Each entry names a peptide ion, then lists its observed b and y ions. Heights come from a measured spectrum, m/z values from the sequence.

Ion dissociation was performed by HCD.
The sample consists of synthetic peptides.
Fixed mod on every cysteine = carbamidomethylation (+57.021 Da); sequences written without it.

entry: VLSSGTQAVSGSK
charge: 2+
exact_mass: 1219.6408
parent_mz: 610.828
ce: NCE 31
masses: [147.113, 213.160, 234.145, 291.166, 300.192, 338.685, 378.198, 389.209, 417.719, 444.245, 461.235, 477.267, 504.751, 545.293, 548.304, 561.293, 676.362, 744.389, 777.410, 834.432, 921.464, 1008.496, 1121.580]
heights: [3.4, 51.6, 1.7, 5.0, 9.1, 0.6, 20.5, 1.2, 0.7, 0.7, 2.0, 8.8, 3.8, 0.4, 12.3, 4.4, 8.2, 1.3, 7.9, 22.7, 23.1, 100.0, 6.2]
ann: ["y1", "b2", "y2", "y3", "b3", "y7++", "y4", "y8++", "y9++", "b5", "y10++", "y5", "y11++", "b6", "y6", "y12++", "y7", "b8", "y8", "y9", "y10", "y11", "y12"]

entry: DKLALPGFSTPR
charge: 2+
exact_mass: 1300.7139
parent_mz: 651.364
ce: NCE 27
masses: [175.119, 244.129, 272.172, 357.213, 373.219, 381.201, 428.250, 437.743, 460.251, 529.803, 541.334, 593.851, 607.320, 638.387, 664.341, 695.409, 761.394, 842.477, 874.478, 945.515, 1030.557, 1058.599]
heights: [1.1, 14.0, 5.1, 12.3, 0.7, 1.9, 18.1, 1.0, 1.6, 0.2, 38.2, 8.6, 0.8, 1.0, 3.6, 0.4, 100.0, 0.4, 17.0, 22.7, 0.3, 14.3]
ann: ["y1", "b2", "y2", "b3", "y3", "y7++", "b4", "y8++", "y4", "y10++", "b5", "y11++", "y5", "b6", "y6", "b7", "y7", "b8", "y8", "y9", "b10", "y10"]

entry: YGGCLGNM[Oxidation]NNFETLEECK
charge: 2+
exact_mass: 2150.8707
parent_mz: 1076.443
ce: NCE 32
masses: [147.113, 221.092, 278.114, 307.143, 436.186, 438.144, 551.228, 565.229, 608.250, 642.282, 678.313, 722.293, 779.360, 857.874, 869.328, 908.403, 983.371, 1055.471, 1097.414, 1169.514, 1244.482, 1283.557, 1373.525, 1430.593, 1544.636, 1601.657, 1714.741]
heights: [17.4, 14.4, 20.5, 100.0, 51.6, 40.9, 11.1, 92.2, 6.9, 2.7, 52.1, 8.2, 83.6, 5.3, 5.0, 51.8, 4.0, 43.9, 5.2, 29.7, 4.7, 36.8, 2.7, 16.7, 10.0, 30.9, 5.8]
ann: ["y1", "b2", "b3", "y2", "y3", "b4", "b5", "y4", "b6", "y10++", "y5", "b7", "y6", "y14++", "b8", "y7", "b9", "y8", "b10", "y9", "b11", "y10", "b12", "y11", "y12", "y13", "y14"]

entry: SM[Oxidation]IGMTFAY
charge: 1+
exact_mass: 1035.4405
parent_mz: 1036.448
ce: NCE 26
masses: [235.075, 348.159, 400.187, 405.180, 501.234, 536.221, 632.275, 637.268, 689.296, 784.337, 802.380, 855.374]
heights: [35.6, 20.4, 8.6, 55.9, 14.2, 51.8, 11.0, 68.8, 18.3, 65.5, 42.9, 100.0]
ann: ["b2", "b3", "y3", "b4", "y4", "b5", "y5", "b6", "y6", "b7", "y7", "b8"]

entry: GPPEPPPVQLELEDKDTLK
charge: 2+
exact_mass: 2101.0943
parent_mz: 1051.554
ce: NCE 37
masses: [147.113, 155.081, 252.134, 260.197, 361.245, 381.177, 476.271, 478.230, 604.366, 719.393, 764.417, 812.943, 848.436, 861.470, 961.520, 1090.563, 1203.647, 1331.705, 1527.826, 1624.879, 1721.932]
heights: [18.6, 100.0, 52.7, 7.0, 15.2, 27.0, 9.7, 6.4, 25.6, 9.6, 12.2, 51.6, 9.9, 28.5, 10.7, 12.5, 12.3, 5.1, 18.5, 18.6, 17.5]
ann: ["y1", "b2", "b3", "y2", "y3", "b4", "y4", "b5", "y5", "y6", "y13++", "y14++", "y7", "y15++", "y8", "y9", "y10", "y11", "y13", "y14", "y15"]

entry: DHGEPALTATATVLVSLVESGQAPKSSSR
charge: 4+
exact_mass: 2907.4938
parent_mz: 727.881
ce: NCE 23
masses: [175.119, 253.093, 360.669, 366.704, 411.193, 439.157, 446.712, 459.244, 497.235, 502.760, 548.969, 567.281, 583.278, 607.247, 616.815, 632.812, 639.353, 661.363, 673.357, 689.354, 716.873, 720.331, 730.397, 732.400, 738.888, 766.407, 782.404, 821.379, 822.949, 860.458, 872.484, 883.124, 892.416, 917.480, 923.007, 958.526, 993.464, 1004.512, 1009.050, 1064.501, 1095.092, 1133.555, 1165.548, 1232.623, 1264.617, 1377.701]
heights: [5.4, 2.9, 3.5, 3.7, 5.9, 5.5, 6.0, 4.9, 9.9, 12.8, 1.9, 19.1, 16.2, 6.9, 53.9, 11.7, 2.3, 13.3, 31.5, 22.6, 93.2, 18.4, 4.7, 2.6, 13.9, 74.8, 7.1, 8.1, 100.0, 4.2, 24.6, 2.9, 8.3, 3.0, 45.9, 11.4, 3.8, 3.6, 13.0, 5.2, 3.2, 4.0, 3.0, 2.5, 4.4, 2.3]
ann: ["y1", "b2", "b7++", "y7++", "b8++", "b4", "b9++", "y9++", "b10++", "y10++", "y16+++", "y11++", "b12++", "b6", "y12++", "b13++", "y19+++", "y6", "y13++", "b14++", "y14++", "b7", "y22+++", "y7", "b15++", "y15++", "b16++", "b8", "y16++", "y8", "y17++", "b27+++", "b9", "y9", "y18++", "y19++", "b10", "y10", "y20++", "b11", "y22++", "y11", "b12", "y12", "b13", "b14"]

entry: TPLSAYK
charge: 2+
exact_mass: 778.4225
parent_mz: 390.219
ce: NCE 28
masses: [147.113, 199.108, 310.176, 312.192, 339.695, 381.213, 399.224, 468.245, 470.261, 581.329, 633.324, 678.382]
heights: [12.2, 11.2, 4.8, 1.7, 100.0, 12.0, 1.2, 30.2, 1.4, 41.3, 1.4, 23.8]
ann: ["y1", "b2", "y2", "b3", "y6++", "y3", "b4", "y4", "b5", "y5", "b6", "y6"]

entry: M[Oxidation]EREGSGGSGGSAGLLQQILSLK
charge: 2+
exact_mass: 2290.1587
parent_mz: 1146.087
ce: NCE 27
masses: [147.113, 347.229, 460.313, 573.397, 701.456, 795.862, 829.514, 859.892, 916.434, 1008.048, 1016.492, 1179.469, 1349.575, 1462.659, 1590.718, 1831.860]
heights: [29.0, 71.4, 60.3, 34.3, 34.1, 35.7, 26.2, 100.0, 80.2, 57.2, 22.8, 25.0, 33.7, 55.5, 25.7, 32.9]
ann: ["y1", "y3", "y4", "y5", "y6", "b17++", "y7", "b18++", "b19++", "y21++", "b21++", "b13", "b15", "b16", "b17", "b19"]

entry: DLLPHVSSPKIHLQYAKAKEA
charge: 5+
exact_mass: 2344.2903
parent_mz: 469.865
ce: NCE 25
masses: [229.118, 273.666, 309.184, 342.202, 386.880, 418.230, 424.575, 454.745, 499.624, 511.287, 528.635, 546.325, 557.646, 579.817, 590.668, 617.362, 636.355, 636.359, 668.706, 748.933, 780.425, 835.965, 885.499]
heights: [100.0, 4.0, 3.1, 8.0, 4.9, 7.6, 23.5, 3.3, 17.8, 12.6, 12.5, 12.9, 49.1, 16.4, 54.5, 5.9, 91.8, 91.8, 66.0, 4.8, 5.7, 9.2, 4.3]
ann: ["b2", "y5++", "y6++", "b3", "y10+++", "y4", "y11+++", "y8++", "y13+++", "y9++", "y14+++", "y5", "y15+++", "y10++", "y16+++", "y6", "y17+++", "y11++", "y18+++", "y13++", "y7", "y15++", "y16++"]